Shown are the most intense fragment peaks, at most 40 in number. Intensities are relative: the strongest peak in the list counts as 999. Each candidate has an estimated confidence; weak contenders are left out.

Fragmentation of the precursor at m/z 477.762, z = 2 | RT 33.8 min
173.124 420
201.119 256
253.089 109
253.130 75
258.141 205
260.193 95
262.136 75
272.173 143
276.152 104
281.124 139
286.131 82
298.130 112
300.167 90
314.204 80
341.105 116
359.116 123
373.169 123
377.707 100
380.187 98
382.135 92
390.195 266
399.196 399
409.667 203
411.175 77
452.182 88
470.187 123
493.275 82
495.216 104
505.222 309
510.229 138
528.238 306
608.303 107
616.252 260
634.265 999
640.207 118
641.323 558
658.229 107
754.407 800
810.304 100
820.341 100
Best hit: SLLLEHDK
Assignment confidence: 99%
Modifications: none
Calculated mass: 953.5182 Da
Intensity explained: 43%
Termini: one end was not made by the enzyme
Residues whose order the peaks leave open: S1-L2, D7-K8
Matched peaks:
173.124 420 a2
201.119 256 b2
253.089 109 unknown
253.130 75 unknown
258.141 205 unknown
260.193 95 unknown
262.136 75 y2
272.173 143 unknown
276.152 104 unknown
281.124 139 unknown
286.131 82 unknown
298.130 112 unknown
300.167 90 unknown
314.204 80 b3
341.105 116 unknown
359.116 123 unknown
373.169 123 unknown
377.707 100 y6²⁺
380.187 98 unknown
382.135 92 int. EHD
390.195 266 unknown
399.196 399 y3
409.667 203 unknown
411.175 77 unknown
452.182 88 unknown
470.187 123 unknown
493.275 82 int. LLEH
495.216 104 int. LEHD
505.222 309 unknown
510.229 138 y4-H2O
528.238 306 y4
608.303 107 unknown
616.252 260 unknown
634.265 999 unknown
640.207 118 unknown
641.323 558 y5
658.229 107 unknown
754.407 800 y6
810.304 100 unknown
820.341 100 unknown

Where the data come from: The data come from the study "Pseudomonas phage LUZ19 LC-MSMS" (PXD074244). Species of origin: Pseudomonas phage LUZ19. SDT buffer lysis (SDS, DTT, 95°C), FASP trypsin digestion; nanoLC on Acclaim PepMap C18 (100 min gradient) with Impact II QTOF, CaptiveSpray nanoBooster, data-dependent CID MS/MS. The protease here was trypsin. The mass spectrometer was impact II.